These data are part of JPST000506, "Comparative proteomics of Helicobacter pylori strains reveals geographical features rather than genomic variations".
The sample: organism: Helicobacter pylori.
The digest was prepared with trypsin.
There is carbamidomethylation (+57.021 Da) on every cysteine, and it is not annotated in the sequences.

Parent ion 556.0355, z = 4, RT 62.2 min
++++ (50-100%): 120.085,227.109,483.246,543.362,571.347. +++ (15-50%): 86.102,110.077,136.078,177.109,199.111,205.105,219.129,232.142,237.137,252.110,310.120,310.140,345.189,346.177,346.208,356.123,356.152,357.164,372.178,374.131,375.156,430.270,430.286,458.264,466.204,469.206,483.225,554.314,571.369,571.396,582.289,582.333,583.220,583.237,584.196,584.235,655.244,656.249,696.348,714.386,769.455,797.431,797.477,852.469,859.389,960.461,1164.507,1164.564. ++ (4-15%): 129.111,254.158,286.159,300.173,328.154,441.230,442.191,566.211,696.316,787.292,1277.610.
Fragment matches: 571.347: b5+ | 227.109: b2-NH3+ | 483.246: y4+ | 469.206: int. GFTY | 797.431: b7+ | 430.270: a4+ | 769.455: a7+ | 859.389: y7+ | 345.189: b3+ | 458.264: b4+ | 696.348: y6+ | 554.314: b5-NH3+ | 466.204: y4-NH3+ | 374.131: int. PEM[Oxidation] | 960.461: y8+ | 1164.564: y10+ | 232.142: y2+ | 136.078: Imm-Y | 582.289: y5+ | 346.177: y3+ | 356.123: int. PEM[Oxidation]-H2O | 328.154: b3-NH3+ | 441.230: b4-NH3+ | 129.111: a1+ | 1277.610: y11+
Best match: RSTILPEM[Oxidation]IGFTYNVHNGR 0.99
Modified residues: oxidation on M8; Calculated mass: 2220.1110 Da; Mass error: +0.9 ppm; Explained intensity: 45%; Cleavages seen: 13 of 18; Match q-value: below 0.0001; From protein: Small ribosomal subunit protein uS19 (rpsS, P56026); Location: 37-55; Order not fixed by the main ion series: R1-T3, P6-E7, G10-F11, G18-R19